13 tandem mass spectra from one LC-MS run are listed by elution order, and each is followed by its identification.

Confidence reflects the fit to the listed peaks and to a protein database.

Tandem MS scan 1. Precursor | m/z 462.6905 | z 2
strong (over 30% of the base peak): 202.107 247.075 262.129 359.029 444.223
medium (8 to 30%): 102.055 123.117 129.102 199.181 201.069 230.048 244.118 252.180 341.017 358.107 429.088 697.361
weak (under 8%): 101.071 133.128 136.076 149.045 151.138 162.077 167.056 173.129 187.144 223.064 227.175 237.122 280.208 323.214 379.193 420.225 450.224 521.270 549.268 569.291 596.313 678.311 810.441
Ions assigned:
m/z 247.075: y(1)
m/z 420.225: b(4)
m/z 549.268: b(5)
m/z 678.311: b(6)
m/z 358.107: y(2)-18
m/z 521.270: a(5)
m/z 102.055: immonium E
m/z 136.076: immonium Y
Proposed sequence: KYGAEEC[+125.0477] (strong, 90%)

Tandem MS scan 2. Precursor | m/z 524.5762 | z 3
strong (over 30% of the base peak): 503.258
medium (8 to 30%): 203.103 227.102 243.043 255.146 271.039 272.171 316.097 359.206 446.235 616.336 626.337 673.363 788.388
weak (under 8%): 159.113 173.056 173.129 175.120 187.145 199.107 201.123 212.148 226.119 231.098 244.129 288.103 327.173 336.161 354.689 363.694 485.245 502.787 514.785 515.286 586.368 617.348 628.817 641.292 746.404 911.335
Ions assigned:
m/z 175.120: y(1)
m/z 272.171: y(2)
m/z 359.206: y(3)
m/z 446.235: y(4)
m/z 503.258: y(5)
m/z 616.336: y(6)
m/z 673.363: y(7)
m/z 788.388: y(8)
m/z 628.817: y(11)^2
m/z 316.097: b(2)
m/z 255.146: y(2)-17
m/z 485.245: y(5)-18
m/z 288.103: a(2)
m/z 173.056: int DG
m/z 199.107: int PE-28
m/z 227.102: int PE
m/z 641.292: int PEK[+114.0429]DG
Proposed sequence: C[+125.0477]SPEK[+114.0429]DGLGSSPR (strong, 90%)

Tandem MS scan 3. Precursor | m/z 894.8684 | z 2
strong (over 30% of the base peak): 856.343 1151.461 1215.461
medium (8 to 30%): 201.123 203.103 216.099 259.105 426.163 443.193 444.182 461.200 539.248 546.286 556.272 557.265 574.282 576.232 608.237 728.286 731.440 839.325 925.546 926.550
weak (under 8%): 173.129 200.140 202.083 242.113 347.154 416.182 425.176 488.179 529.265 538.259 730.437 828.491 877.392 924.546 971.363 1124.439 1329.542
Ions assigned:
m/z 728.286: y(4)
m/z 856.343: y(5)
m/z 971.363: y(6)
m/z 1215.461: y(8)
m/z 608.237: y(8)^2
m/z 203.103: b(2)
m/z 347.154: b(4)
m/z 461.200: b(5)
m/z 574.282: b(6)
m/z 839.325: y(5)-17
m/z 1151.461: y(8)-64
m/z 576.232: y(8)-64^2
m/z 242.113: b(3)-18
m/z 443.193: b(5)-18
m/z 556.272: b(6)-18
m/z 546.286: a(6)
m/z 202.083: int SN
m/z 259.105: int GSN
m/z 488.179: int PM[+15.9949]DQ
Proposed sequence: TTGSNIPM[+15.9949]DQPC[+125.0477]C[+125.0477]R (strong, 90%)

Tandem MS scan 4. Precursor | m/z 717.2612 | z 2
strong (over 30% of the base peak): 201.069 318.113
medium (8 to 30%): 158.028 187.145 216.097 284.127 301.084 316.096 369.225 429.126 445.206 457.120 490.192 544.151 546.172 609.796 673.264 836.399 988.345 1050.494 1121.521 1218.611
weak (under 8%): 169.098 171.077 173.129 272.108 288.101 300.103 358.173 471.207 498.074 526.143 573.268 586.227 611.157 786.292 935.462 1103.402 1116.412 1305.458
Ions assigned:
m/z 318.113: y(2)
m/z 546.172: y(3)
m/z 1103.402: y(6)
m/z 1305.458: y(8)
m/z 216.097: b(3)
m/z 573.268: b(5)
m/z 1116.412: b(8)
m/z 300.103: y(2)-18
m/z 445.206: int SDK[+114.0429]
m/z 586.227: int DK[+114.0429]C[+125.0477]
m/z 673.264: int SDK[+114.0429]C[+125.0477]
m/z 786.292: int K[+114.0429]C[+125.0477]SC[+125.0477]
Proposed sequence: GASDK[+114.0429]C[+125.0477]SC[+125.0477]C[+125.0477]A (strong, 90%)

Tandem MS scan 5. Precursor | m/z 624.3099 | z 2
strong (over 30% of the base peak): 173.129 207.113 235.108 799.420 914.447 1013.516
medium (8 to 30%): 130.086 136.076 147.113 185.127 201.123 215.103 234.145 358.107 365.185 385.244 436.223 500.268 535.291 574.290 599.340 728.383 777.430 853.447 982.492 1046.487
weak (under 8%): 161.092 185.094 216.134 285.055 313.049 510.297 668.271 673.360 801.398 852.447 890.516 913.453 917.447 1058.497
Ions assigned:
m/z 147.113: y(1)
m/z 234.145: y(2)
m/z 365.185: y(3)
m/z 436.223: y(4)
m/z 535.291: y(5)
m/z 777.430: y(6)
m/z 890.516: y(7)
m/z 358.107: b(2)
m/z 130.086: y(1)-17
m/z 216.134: y(2)-18
Proposed sequence: C[+125.0477]EIK[+114.0429]VAMSK (strong, 90%)

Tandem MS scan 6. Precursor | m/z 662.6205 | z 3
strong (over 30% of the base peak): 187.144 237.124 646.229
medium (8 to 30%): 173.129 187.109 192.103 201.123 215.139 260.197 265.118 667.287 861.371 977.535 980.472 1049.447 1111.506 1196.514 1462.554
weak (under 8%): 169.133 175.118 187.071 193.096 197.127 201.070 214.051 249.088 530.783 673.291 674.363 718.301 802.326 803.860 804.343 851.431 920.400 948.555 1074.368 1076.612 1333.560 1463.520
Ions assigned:
m/z 260.197: y(2)
m/z 718.301: y(5)
m/z 920.400: y(7)
m/z 1049.447: y(8)
m/z 1196.514: y(9)
m/z 1333.560: y(10)
m/z 667.287: y(10)^2
m/z 803.860: y(13)^2
m/z 861.371: y(14)^2
m/z 265.118: b(2)
m/z 802.326: y(6)-17
m/z 237.124: a(2)
m/z 187.071: int DA
Proposed sequence: TYDATTHFETTC[+125.0477]DDIK (strong, 90%)

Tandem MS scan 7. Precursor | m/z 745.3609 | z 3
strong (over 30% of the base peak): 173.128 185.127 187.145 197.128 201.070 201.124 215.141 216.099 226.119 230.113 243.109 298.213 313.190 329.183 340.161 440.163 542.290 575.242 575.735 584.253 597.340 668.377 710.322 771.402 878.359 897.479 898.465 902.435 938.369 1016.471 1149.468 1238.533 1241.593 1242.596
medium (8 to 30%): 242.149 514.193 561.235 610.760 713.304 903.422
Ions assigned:
m/z 243.109: y(2)
m/z 597.340: y(5)
m/z 668.377: y(6)
m/z 897.479: y(8)
m/z 514.193: b(4)
m/z 710.322: b(6)
m/z 938.369: b(7)
m/z 1238.533: b(10)
m/z 1149.468: b(9)-18
m/z 313.190: int QAI
m/z 329.183: int VTQ
Proposed sequence: TPSC[+125.0477]PVC[+125.0477]QTAVTQAIQIHS (strong, 90%)

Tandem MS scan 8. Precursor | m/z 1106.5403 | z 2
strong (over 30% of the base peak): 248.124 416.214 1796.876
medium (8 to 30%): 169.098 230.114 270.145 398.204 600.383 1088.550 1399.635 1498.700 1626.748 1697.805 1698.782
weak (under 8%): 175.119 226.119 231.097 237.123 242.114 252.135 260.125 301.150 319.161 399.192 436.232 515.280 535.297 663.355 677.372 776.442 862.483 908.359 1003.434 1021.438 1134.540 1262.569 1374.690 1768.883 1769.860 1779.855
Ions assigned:
m/z 248.124: y(2)
m/z 319.161: y(3)
m/z 416.214: y(4)
m/z 515.280: y(5)
m/z 260.125: b(3)
m/z 908.359: b(7)
m/z 1021.438: b(8)
m/z 1262.569: b(10)
m/z 1399.635: b(11)
m/z 1498.700: b(12)
m/z 1626.748: b(13)
m/z 1697.805: b(14)
m/z 1796.876: b(15)
m/z 230.114: y(2)-18
m/z 231.097: y(2)-17
m/z 301.150: y(3)-18
m/z 398.204: y(4)-18
m/z 399.192: y(4)-17
m/z 242.114: b(3)-18
m/z 1003.434: b(8)-18
m/z 1779.855: b(15)-17
m/z 169.098: int PA
m/z 252.135: int PAT-18
m/z 270.145: int PAT
m/z 436.232: int HVQA
Proposed sequence: SATYC[+125.0477]EQLLQHVQAVPATQ (strong, 90%)

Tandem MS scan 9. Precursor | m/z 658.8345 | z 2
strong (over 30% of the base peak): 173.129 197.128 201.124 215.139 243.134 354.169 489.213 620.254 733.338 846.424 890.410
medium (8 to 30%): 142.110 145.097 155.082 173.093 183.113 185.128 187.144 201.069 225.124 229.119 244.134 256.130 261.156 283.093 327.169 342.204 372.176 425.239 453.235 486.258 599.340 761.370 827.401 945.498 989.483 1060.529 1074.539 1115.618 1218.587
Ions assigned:
m/z 261.156: y(2)
m/z 489.213: y(3)
m/z 620.254: y(4)
m/z 733.338: y(5)
m/z 846.424: y(6)
m/z 945.498: y(7)
m/z 1074.539: y(8)
m/z 243.134: b(2)
m/z 372.176: b(3)
m/z 225.124: b(2)-18
m/z 354.169: b(3)-18
m/z 453.235: b(4)-18
m/z 215.139: a(2)
m/z 201.124: int EV-28
m/z 229.119: int EV
m/z 342.204: int LEV
Proposed sequence: ELEVLLMC[+125.0477]NK (strong, 90%)

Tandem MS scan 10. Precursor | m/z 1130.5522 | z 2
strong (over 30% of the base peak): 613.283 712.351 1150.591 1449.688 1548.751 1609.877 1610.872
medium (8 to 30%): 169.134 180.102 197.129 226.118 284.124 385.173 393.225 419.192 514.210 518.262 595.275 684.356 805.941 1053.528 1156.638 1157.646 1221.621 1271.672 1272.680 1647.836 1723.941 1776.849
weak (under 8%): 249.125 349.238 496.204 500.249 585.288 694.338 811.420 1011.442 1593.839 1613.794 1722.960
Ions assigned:
m/z 393.225: y(3)
m/z 1053.528: y(9)
m/z 1150.591: y(10)
m/z 1221.621: y(11)
m/z 1449.688: y(12)
m/z 1548.751: y(13)
m/z 1776.849: y(15)
m/z 197.129: b(2)
m/z 613.283: b(6)
m/z 712.351: b(7)
m/z 811.420: b(8)
m/z 595.275: b(6)-18
m/z 694.338: b(7)-18
m/z 169.134: a(2)
m/z 585.288: a(6)
m/z 684.356: a(7)
m/z 284.124: int PAD
m/z 385.173: int PADT
Proposed sequence: VPADTEVVC[+125.0477]APPTAYIDFAR (strong, 90%)

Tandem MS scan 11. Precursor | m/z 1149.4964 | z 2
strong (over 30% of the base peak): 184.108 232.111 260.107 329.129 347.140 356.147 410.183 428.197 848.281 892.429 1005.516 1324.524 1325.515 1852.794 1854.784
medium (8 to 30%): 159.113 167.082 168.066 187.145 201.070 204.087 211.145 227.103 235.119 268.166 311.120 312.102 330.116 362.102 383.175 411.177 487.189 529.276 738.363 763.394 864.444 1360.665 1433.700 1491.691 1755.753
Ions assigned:
m/z 362.102: y(2)
m/z 848.281: y(6)
m/z 1324.524: y(10)
m/z 1755.753: y(14)
m/z 1852.794: y(15)
m/z 260.107: b(2)
m/z 347.140: b(3)
m/z 329.129: b(3)-18
m/z 330.116: b(3)-17
m/z 428.197: b(4)-18
m/z 1433.700: b(13)-17
m/z 232.111: a(2)
m/z 211.145: int IP
m/z 227.103: int PE
m/z 235.119: int PH
m/z 268.166: int PGI
m/z 356.147: int PEE
m/z 487.189: int PEEM
m/z 529.276: int PGIFN
Proposed sequence: QMSVPGIFNPHEIPEEMC[+125.0477]D (strong, 90%)

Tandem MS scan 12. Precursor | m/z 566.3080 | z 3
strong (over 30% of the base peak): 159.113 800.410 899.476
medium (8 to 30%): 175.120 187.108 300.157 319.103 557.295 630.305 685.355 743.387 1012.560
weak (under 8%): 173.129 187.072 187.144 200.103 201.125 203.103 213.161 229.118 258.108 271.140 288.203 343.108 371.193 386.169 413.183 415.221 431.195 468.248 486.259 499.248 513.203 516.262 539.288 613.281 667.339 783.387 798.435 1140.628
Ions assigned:
m/z 175.120: y(1)
m/z 288.203: y(2)
m/z 516.262: y(3)
m/z 630.305: y(4)
m/z 743.387: y(5)
m/z 800.410: y(6)
m/z 899.476: y(7)
m/z 1012.560: y(8)
m/z 1140.628: y(9)
m/z 187.108: b(2)
m/z 415.221: b(4)
m/z 486.259: b(5)
m/z 557.295: b(6)
m/z 685.355: b(7)
m/z 798.435: b(8)
m/z 613.281: y(4)-17
m/z 783.387: y(6)-17
m/z 468.248: b(5)-18
m/z 539.288: b(6)-18
m/z 667.339: b(7)-18
m/z 159.113: a(2)
m/z 187.072: int DA
m/z 200.103: int AQ
m/z 201.125: int LD-28
m/z 213.161: int VL
m/z 229.118: int LD
m/z 258.108: int DAA
m/z 271.140: int AAQ
m/z 300.157: int LDA
m/z 343.108: int NC[+125.0477]
m/z 371.193: int LDAA
m/z 386.169: int DAAQ
Proposed sequence: SVLDAAQIVGLNC[+125.0477]LR (strong, 90%)

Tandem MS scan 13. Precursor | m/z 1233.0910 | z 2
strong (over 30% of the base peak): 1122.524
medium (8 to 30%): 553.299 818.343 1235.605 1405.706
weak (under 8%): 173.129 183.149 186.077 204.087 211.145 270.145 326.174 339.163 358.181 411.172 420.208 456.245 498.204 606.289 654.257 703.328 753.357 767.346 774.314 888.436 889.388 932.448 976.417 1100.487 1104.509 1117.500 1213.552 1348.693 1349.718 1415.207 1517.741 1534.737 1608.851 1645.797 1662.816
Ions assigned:
m/z 420.208: y(4)
m/z 606.289: y(5)
m/z 753.357: y(6)
m/z 1122.524: y(10)
m/z 1235.605: y(11)
m/z 1348.693: y(12)
m/z 1405.706: y(13)
m/z 1534.737: y(14)
m/z 1662.816: y(15)
m/z 1104.509: y(10)-18
m/z 1517.741: y(14)-17
m/z 1645.797: y(15)-17
m/z 270.145: b(3)-18
m/z 1213.552: b(11)-17
m/z 183.149: int IP-28
m/z 211.145: int IP
Proposed sequence: SSLSC[+125.0477]SLQEGLIPGSQFWDASK (strong, 90%)

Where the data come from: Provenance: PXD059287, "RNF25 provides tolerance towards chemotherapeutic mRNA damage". The biological material was derived from Homo sapiens. Sample details: strain: HAP1; material: cells; dose: 5 µM; time: 4 hours; extract: diGly (ubiquitin remnant) peptide enrichment. Protease: trypsin. Recorded with HCD fragmentation (instrument: Q Exactive Plus).